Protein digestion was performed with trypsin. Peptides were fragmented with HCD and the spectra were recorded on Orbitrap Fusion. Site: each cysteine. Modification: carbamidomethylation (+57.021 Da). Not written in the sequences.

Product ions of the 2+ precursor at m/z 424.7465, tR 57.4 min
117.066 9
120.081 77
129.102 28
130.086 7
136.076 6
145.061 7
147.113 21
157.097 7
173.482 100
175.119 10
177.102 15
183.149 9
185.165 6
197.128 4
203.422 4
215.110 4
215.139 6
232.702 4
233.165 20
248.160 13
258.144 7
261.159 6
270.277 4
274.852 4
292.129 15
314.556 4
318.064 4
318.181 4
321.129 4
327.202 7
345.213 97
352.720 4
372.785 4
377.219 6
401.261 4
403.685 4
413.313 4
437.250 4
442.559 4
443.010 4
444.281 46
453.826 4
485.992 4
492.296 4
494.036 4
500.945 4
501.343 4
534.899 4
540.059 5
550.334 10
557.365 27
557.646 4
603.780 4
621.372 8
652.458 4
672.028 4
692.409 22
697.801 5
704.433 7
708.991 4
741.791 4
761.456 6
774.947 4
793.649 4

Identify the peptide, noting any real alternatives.
SGFIVPTK
Probability: 99%

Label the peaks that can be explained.
a2 117.066 | immonium F 120.081 | y1-H2O 129.102 | y1-NH3 130.086 | b2 145.061 | y1 147.113 | internal-VP 197.128 | internal-FI-CO 233.165 | y2 248.160 | internal-FI 261.159 | b3 292.129 | internal-GFI 318.181 | y3-H2O 327.202 | y3 345.213 | y6 2+ 352.720 | y4 444.281 | y5 557.365 | y6 704.433 | y7 761.456

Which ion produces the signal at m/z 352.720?
That's y6 2+ at m/z 352.720, in other words the last 6 residues (FIVPTK), charge 2+.

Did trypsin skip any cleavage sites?
The peptide contains none.

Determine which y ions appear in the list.
y1, y2, y3, y4, y5, y6 and y7.

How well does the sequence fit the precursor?
Calculation gives m/z 424.7475, hence an error of -2.2 ppm.